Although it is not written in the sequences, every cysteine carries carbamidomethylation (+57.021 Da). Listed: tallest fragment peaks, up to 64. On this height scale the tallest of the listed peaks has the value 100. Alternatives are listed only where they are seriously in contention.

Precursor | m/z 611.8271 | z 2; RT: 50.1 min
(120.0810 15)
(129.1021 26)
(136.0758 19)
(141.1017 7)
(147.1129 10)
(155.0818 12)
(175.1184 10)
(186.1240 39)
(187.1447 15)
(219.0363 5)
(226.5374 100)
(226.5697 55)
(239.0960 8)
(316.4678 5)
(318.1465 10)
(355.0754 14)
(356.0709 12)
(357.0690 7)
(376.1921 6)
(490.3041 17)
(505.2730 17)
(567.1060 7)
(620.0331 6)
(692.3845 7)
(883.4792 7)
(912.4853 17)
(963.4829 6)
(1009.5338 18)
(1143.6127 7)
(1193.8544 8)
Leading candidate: NVPGYTTPVFK 0.99
Modifications: none
Precursor mass error: +0.2 ppm
Share of listed intensity explained: 38%
Cleavages seen: 4 of 10
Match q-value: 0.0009
Neutral mass: 1221.640 Da
Stretches of unproven order: N1-V2, G4-T7, P8-F10
Peak identities:
147.1129 → y1 +K
490.3041 → y4 +PVF
912.4853 → y8
1009.5338 → y9 +P
505.2730 → y9^2+
129.1021 → y1-18
186.1240 → a2
318.1465 → int(PGY)
120.0810 → imm(F)
136.0758 → imm(Y)

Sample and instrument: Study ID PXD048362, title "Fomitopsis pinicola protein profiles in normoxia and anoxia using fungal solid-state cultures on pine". The sample material stems from Fomitopsis pinicola. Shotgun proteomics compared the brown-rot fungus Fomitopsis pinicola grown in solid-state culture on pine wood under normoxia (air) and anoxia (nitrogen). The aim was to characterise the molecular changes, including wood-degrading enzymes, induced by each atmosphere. enzyme=trypsin. The instrument was Orbitrap Exploris 480.